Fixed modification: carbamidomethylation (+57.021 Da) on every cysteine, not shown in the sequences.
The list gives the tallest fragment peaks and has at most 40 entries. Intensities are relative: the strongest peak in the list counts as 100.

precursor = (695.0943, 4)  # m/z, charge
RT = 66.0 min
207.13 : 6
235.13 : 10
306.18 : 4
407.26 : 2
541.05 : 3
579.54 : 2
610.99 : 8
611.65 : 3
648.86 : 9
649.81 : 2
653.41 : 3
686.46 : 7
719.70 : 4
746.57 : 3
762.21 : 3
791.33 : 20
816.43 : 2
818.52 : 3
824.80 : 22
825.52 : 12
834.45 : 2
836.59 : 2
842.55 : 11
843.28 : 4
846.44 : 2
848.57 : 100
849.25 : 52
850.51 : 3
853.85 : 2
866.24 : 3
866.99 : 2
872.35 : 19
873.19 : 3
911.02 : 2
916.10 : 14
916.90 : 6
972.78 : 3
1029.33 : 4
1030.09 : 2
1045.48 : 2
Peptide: YAATSQVLLPSKDVMQ(deam)GTDEHVVCK - tentative, 50%
Explained peaks: 848.57 [y23^3]; 824.80 [y22^3 or b23^3]; 791.33 [y21^3]; 872.35 [y24^3]; 916.10 [y16^2]; 842.55 [y23-18^3]; 235.13 [b2]; 648.86 [y17^3]; 686.46 [y18^3]; 207.13 [a2]; 1029.33 [y18^2]; 306.18 [b3]; 972.78 [y17^2]; 762.21 [y20^3]; 407.26 [b4]; 834.45 [b8]; 816.43 [b8-18]

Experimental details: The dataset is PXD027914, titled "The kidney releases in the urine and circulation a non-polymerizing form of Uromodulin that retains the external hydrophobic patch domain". The specimen is from Homo sapiens. Sample details: method: Orbitrap Fusion Lumos, trypsin digest, CID. The peptides result from digestion with trypsin. Precursors were fragmented using CID. Low-resolution MS/MS; allow 0.5 m/z on fragment masses.